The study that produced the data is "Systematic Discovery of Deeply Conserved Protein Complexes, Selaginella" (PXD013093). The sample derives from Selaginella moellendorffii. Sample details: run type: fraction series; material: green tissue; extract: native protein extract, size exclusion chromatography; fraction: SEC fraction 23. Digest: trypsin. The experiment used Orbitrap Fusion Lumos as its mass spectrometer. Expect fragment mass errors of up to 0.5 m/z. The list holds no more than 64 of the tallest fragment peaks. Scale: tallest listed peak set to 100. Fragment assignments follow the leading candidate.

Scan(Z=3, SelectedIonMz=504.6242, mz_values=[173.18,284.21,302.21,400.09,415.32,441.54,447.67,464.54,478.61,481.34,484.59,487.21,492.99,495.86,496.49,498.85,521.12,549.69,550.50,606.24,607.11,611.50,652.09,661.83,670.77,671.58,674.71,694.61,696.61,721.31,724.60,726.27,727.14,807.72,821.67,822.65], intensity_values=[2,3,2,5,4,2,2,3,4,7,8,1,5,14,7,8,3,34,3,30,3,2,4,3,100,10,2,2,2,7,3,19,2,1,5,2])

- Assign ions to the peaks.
  y6^2+: 400.09
y7^2+ +E: 464.54
y8^2+ +L: 521.12
y9^2+ +G: 549.69
y10^2+ +L: 606.24
y11^2+ +E: 670.77
b2 +AT: 173.18
b4 +EL: 415.32
parent-18^3+: 498.85

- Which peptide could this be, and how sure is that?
  ATELGLEVRPWIK
Assignment confidence: 0.99

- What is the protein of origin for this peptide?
  Aconitate hydratase (SELMODRAFT_444572, D8SB74), residues 510 to 522; the same sequence is also encoded elsewhere (other genes: 1).

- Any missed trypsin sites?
  Zero missed sites.

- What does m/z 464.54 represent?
  Peak at m/z 464.54, assigned y7^2+: the last 7 residues (EVRPWIK), charge 2+.